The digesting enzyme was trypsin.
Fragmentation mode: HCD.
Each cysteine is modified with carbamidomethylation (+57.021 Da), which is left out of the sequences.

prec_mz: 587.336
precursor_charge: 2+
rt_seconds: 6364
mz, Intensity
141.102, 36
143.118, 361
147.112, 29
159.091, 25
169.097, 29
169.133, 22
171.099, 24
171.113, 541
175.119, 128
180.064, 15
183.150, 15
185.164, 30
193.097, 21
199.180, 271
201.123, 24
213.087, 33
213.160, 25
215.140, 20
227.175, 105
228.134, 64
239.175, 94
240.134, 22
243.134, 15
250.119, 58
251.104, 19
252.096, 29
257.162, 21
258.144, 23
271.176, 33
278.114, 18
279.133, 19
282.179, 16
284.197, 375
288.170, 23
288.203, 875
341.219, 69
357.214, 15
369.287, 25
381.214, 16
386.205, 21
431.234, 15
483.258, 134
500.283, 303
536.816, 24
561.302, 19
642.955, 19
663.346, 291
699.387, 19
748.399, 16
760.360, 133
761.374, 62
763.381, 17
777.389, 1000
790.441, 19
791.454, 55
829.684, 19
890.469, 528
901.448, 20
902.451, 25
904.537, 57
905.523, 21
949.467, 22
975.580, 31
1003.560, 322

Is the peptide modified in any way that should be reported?
No modifications to list.

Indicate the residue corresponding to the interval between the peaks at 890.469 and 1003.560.
Gap of 113.091 observed, consistent with residue mass 113.084 for leucine or isoleucine (L/I).

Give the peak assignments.
143.118	a2
171.113	b2
175.119	y1
185.164	int. VL-CO
199.180	int. LI-CO
213.087	int. PD
213.160	int. VL
227.175	int. LI
228.134	int. IN
250.119	int. NY-CO
271.176	y2-NH3
278.114	int. NY
284.197	b3
288.203	y2
341.219	int. LIN
386.205	y3-NH3
483.258	y4-NH3
500.283	y4
663.346	y5
760.360	y6-NH3
777.389	y6
890.469	y7
1003.560	y8

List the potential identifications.
AVLINYPDLR
Conf.: 99%

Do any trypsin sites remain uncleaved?
No.